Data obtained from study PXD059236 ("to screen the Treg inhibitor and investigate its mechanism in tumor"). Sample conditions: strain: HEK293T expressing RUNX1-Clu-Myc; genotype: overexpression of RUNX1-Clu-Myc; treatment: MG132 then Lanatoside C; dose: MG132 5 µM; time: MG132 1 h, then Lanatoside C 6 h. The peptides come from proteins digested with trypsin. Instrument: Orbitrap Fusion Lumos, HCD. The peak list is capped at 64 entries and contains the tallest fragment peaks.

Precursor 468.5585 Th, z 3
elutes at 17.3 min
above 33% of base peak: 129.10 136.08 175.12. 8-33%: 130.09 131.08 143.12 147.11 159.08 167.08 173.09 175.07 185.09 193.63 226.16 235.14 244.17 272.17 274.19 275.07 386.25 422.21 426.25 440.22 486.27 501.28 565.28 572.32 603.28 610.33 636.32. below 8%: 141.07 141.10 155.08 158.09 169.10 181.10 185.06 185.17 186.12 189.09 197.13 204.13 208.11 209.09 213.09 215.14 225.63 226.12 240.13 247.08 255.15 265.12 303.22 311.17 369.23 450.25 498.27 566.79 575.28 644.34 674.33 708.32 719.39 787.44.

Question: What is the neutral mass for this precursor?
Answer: It comes to 1402.654 Da, via (m/z − 1.00728) × 3.

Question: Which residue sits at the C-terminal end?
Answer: The residue is arginine (R).

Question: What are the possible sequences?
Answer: EAKEYFADM(+15.99)KR
Confidence: near certain, 99%

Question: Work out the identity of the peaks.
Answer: 136.08 is Imm-Y; 158.09 is y1-NH3; 173.09 is a2; 175.12 is y1; 193.63 is y3-CH4SO^2; 225.63 is y3^2; 303.22 is y2; 311.17 is b3-H2O; 386.25 is y3-CH4SO; 440.22 is b4-H2O; 450.25 is y3; 501.28 is y4-CH4SO; 565.28 is y4; 572.32 is y5-CH4SO; 603.28 is b5-H2O; 636.32 is y5; 719.39 is y6-CH4SO

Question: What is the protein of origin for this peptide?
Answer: DNA topoisomerase 2-alpha (TOP2A, P11388), residues 623 to 633.

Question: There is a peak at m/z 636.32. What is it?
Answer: What appears at m/z 636.32 is y5, namely the last 5 residues (ADMKR), charge 1+.